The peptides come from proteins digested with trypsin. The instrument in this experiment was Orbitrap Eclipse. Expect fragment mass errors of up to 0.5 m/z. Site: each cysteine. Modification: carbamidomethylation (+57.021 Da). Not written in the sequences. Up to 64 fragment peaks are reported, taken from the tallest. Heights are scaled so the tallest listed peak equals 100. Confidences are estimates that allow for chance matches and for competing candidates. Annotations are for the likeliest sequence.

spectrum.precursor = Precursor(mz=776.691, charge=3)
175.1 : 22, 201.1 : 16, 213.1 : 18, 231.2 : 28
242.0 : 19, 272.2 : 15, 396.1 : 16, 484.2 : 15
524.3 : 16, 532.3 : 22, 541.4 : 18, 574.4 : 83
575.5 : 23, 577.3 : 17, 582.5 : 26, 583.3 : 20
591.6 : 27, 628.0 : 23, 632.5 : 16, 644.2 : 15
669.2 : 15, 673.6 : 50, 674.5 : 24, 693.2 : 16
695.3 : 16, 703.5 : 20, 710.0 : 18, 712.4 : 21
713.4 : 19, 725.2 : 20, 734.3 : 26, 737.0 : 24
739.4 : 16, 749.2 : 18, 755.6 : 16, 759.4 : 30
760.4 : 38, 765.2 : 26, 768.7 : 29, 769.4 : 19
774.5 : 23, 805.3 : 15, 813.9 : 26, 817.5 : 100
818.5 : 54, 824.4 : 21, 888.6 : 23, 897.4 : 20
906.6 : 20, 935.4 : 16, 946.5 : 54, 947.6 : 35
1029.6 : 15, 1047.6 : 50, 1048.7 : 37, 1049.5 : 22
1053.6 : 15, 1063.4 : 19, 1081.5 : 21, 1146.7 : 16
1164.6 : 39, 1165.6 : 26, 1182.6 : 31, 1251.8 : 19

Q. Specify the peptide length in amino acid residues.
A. 21 residues.

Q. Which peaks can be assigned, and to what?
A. [(175.1, "y1 +R"), (574.4, "y5"), (673.6, "y6 +V"), (760.4, "y7 +S"), (817.5, "y8 +G"), (946.5, "y9 +E"), (1047.6, "y10 +T"), (524.3, "y10^2+"), (1146.7, "y11 +V"), (695.3, "b6"), (824.4, "b7 +E"), (1081.5, "b9 +QE"), (541.4, "b9^2+"), (1182.6, "b10 +T"), (906.6, "b17^2+"), (1029.6, "y10-H2O"), (935.4, "b8-NH3"), (1063.4, "b9-H2O"), (1164.6, "b10-H2O"), (632.5, "b11-H2O^2+"), (897.4, "b17-H2O^2+"), (231.2, "a2"), (575.5, "y5 13C"), (674.5, "y6 13C"), (818.5, "y8 13C"), (947.6, "y9 13C"), (1048.7, "y10 13C"), (1165.6, "b10-H2O 13C")]

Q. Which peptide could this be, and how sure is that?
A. EELGHEEQETVTEGSVGNVER (confidence 99%)

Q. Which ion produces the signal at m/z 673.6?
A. The signal at m/z 673.6 corresponds to y6, namely the last 6 residues (VGNVER), charge 1+.